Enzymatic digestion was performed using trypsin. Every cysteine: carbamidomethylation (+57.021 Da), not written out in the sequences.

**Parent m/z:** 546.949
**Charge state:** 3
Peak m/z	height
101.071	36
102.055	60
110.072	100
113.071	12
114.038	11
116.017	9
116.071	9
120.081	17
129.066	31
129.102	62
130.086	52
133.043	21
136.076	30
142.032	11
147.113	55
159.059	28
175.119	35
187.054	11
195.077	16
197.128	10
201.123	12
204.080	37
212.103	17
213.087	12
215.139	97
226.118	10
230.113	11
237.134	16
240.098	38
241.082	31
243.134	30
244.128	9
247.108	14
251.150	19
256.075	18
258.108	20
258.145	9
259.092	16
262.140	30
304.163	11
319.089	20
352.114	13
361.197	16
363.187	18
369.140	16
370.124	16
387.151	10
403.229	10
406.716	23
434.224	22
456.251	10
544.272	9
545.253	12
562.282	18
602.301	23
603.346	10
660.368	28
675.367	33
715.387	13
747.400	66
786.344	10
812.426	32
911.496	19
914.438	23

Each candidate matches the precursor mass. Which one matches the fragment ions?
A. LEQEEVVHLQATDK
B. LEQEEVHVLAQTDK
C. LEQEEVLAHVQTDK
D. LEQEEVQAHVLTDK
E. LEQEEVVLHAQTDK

Choose A, LEQEEVVHLQATDK. Matching b and y ions: 11 for A, 8 for B, 6 for C, 6 for D and 9 for E.

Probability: 99%
Annotation: {"147.113": "y_1", "262.140": "y_2", "363.187": "y_3", "434.224": "y_4", "562.282": "y_5", "675.367": "y_6", "812.426": "y_7", "406.716": "y_7^2", "911.496": "y_8", "456.251": "y_8^2", "243.134": "b_2", "129.102": "y_1-H2O", "130.086": "y_1-NH3", "244.128": "y_2-H2O", "544.272": "y_5-H2O", "545.253": "y_5-NH3", "215.139": "a_2", "369.140": "int(EQE-H2O)", "387.151": "int(EQE)", "101.071": "immonium Q", "102.055": "immonium E", "110.072": "immonium H"}